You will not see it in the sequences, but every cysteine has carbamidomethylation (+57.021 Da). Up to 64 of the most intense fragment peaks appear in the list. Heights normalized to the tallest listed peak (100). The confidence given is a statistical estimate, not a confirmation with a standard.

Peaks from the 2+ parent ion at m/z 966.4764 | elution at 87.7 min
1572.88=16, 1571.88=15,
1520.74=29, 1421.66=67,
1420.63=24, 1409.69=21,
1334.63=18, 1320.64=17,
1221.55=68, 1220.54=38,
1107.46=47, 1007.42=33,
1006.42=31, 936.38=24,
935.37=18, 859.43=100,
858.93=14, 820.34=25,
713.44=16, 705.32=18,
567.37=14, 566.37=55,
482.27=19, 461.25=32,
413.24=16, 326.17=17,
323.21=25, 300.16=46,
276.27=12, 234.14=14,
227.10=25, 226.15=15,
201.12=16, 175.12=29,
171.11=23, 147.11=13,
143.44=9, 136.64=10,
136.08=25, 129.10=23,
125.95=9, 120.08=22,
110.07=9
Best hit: VAEIVSLLTADDEDGSAAR (probable, 90%)
Formula: C80H134N22O33
Calculated mass: 1930.9484 Da
Precursor mass error: -5.2 ppm
Explained intensity: 34%
Backbone bonds with an ion: 12 of 18
Organism: Toxoplasma gondii
Stretches of unproven order: V1-A2, S6-L7, E13-D14, G15-A18
Fragment ions: b2 171.11, y1 175.12, b3 300.16, b4 413.24, y5 461.25, y7 705.32, y8 820.34, y9 935.37, y10 1006.42, y10 M+1 1007.42, y11 1107.46, y12 1220.54, y14 1420.63

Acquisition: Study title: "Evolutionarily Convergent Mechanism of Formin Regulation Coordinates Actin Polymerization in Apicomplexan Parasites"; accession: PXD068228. Origin (species): Toxoplasma gondii ME49. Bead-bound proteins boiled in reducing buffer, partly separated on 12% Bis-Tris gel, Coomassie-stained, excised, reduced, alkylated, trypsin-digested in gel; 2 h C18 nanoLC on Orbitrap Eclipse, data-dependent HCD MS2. Sample conditions: strain: ME49; extract: in-gel tryptic digest. Protease for the digest: trypsin. MS used: Orbitrap Eclipse.